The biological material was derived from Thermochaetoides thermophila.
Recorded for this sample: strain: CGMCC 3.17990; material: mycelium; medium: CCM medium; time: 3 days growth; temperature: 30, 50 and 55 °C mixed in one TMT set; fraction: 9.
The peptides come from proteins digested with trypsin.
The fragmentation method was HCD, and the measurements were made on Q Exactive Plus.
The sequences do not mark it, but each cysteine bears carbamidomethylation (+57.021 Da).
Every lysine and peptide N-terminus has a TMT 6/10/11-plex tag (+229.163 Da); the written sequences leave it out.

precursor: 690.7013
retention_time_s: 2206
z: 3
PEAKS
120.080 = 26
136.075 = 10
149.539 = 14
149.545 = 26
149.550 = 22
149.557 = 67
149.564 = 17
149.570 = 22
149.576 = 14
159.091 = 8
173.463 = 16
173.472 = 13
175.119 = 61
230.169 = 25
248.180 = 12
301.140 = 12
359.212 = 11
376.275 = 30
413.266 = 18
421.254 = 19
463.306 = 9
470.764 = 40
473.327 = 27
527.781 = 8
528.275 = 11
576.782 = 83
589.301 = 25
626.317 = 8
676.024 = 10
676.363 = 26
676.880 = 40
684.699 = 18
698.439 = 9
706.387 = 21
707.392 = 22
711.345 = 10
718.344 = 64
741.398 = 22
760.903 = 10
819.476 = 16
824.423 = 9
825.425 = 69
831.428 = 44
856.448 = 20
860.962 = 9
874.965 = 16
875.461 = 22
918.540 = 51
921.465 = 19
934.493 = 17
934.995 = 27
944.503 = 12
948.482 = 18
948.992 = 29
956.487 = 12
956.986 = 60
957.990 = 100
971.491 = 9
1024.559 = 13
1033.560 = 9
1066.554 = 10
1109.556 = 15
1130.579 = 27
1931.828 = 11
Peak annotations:
y1: 175.119
y3: 421.254
y6: 706.387
y7: 819.476
y8: 918.540
y9^2: 528.275
y12^2: 676.880
y13^2: 741.398
y15^2: 856.448
b1: 359.212
b3: 589.301
b4: 718.344
b5: 831.428
b6: 944.503
y10-NH3: 1109.556
precursor-H2O^3: 684.699
imm. F: 120.080
intact tag: 230.169
Peptide: ETEEIIADVLGVEVFR with a sodium ion in place of a proton (+21.982 Da); the site is not settled
Estimated probability: 90%
Protein's organism: Chaetomium thermophilum